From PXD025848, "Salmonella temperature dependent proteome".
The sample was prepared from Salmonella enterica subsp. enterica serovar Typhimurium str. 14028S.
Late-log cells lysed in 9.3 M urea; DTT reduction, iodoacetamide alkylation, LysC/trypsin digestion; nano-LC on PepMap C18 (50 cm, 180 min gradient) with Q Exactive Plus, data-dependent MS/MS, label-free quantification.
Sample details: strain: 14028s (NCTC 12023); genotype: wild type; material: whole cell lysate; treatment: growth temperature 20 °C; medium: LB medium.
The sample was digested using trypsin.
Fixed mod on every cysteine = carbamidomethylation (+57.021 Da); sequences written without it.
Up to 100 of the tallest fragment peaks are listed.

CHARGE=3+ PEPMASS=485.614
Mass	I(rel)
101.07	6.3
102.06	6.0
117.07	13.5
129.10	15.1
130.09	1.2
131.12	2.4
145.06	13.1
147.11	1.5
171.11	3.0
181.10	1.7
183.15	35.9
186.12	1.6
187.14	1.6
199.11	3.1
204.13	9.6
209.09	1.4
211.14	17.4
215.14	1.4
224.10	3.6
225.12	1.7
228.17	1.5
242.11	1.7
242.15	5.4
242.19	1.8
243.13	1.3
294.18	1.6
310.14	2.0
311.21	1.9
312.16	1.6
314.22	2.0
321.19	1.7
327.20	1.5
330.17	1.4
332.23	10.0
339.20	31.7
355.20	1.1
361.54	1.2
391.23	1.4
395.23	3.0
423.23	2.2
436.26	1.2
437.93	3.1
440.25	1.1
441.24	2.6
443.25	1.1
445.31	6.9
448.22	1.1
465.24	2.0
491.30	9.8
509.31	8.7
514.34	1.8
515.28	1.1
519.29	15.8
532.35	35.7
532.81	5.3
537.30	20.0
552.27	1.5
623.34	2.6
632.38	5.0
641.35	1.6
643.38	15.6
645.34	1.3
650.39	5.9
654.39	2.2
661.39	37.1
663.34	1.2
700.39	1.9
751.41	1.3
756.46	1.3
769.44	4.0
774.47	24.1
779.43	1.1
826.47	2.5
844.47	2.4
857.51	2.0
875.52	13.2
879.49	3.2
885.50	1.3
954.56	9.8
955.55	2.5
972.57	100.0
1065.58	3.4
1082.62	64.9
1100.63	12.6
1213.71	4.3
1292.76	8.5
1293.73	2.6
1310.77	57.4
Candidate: GSPIQPTLESLKGK [very strong]
Molecular formula: C64H111N17O21
Calculated mass: 1453.8140 Da
Explained intensity: 86%
Bonds covered: 12 of 13
Precursor neutral mass: 1453.820 Da
Order taken from the database: G1-S2
Assigned peaks: 147.11 y1 | 204.13 y2 | 332.23 y3 | 445.31 y4 | 532.35 y5 | 661.39 y6 | 774.47 y7 | 875.52 y8 | 972.57 y9 | 1100.63 y10 | 1213.71 y11 | 1310.77 y12 | 145.06 b2 | 242.11 b3 | 355.20 b4 | 129.10 y1-H2O | 130.09 y1-NH3 | 186.12 y2-H2O | 314.22 y3-H2O | 514.34 y5-H2O | 643.38 y6-H2O | 756.46 y7-H2O | 857.51 y8-H2O | 954.56 y9-H2O | 955.55 y9-NH3 | 1082.62 y10-H2O | 1292.76 y12-H2O | 1293.73 y12-NH3 | 224.10 b3-H2O | 465.24 b5-H2O | 663.34 b7-H2O | 117.07 a2 | 327.20 a4 | 171.11 internal PT-CO | 181.10 internal PT-H2O | 183.15 internal PI-CO | 187.14 internal TL-CO | 199.11 internal PT | 211.14 internal PI | 215.14 internal TL | 225.12 internal LE-H2O | 242.15 internal IQ | 242.19 internal LK | 243.13 internal LE | 312.16 internal LES-H2O | 330.17 internal LES | 339.20 internal PIQ | 436.26 internal PIQP | 440.25 internal IQPT | 441.24 internal PTLE | 443.25 internal LESL | 537.30 internal PIQPT | 641.35 internal PTLESL | 650.39 internal PIQPTL | 102.06 immonium E